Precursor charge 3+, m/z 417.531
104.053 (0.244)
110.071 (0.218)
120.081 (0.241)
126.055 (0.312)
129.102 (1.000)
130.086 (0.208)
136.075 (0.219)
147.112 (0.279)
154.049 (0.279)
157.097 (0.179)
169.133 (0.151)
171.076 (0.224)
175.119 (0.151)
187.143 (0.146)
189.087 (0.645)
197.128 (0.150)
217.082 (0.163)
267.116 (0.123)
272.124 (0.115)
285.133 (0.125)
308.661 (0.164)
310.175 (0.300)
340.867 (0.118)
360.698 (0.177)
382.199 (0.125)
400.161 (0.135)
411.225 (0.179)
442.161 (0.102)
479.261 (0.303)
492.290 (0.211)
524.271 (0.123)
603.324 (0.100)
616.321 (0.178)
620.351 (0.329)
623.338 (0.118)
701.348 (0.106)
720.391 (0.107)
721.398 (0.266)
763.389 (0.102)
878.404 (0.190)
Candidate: SEGVDFHFNAK
ID confidence: high
Elemental formula: C56H79N15O18
Monoisotopic mass: 1249.5728 Da
Intensity explained: 47%
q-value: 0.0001
Protein: Oleate hydratase (ASPBRDRAFT_133809, A0A1L9U9A2)
Residues: 235-245
Neutral mass: 1249.571 Da
Fragment ions:
* 129.102 = y1-H2O+
* 189.087 = a2+
* 479.261 = y4+
* 147.112 = y1+
* 120.081 = F immonium
* 110.071 = H immonium
* 130.086 = y1-NH3+
* 878.404 = y7+
* 616.321 = y5+
* 308.661 = y5++
* 217.082 = b2+
* 400.161 = int DFH
* 382.199 = y6++
* 272.124 = int GVD
* 763.389 = y6+

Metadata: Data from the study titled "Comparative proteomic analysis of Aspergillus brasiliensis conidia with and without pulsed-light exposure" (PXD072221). Sampled organism(s): Aspergillus brasiliensis CBS 101740. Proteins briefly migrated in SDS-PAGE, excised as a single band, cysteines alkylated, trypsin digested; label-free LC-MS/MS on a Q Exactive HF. Sample details: strain: CBS 101740; material: conidia; treatment: pulsed light; dose: 1.24 J/cm2. The proteins underwent trypsin digestion. Acquired on Q Exactive HF.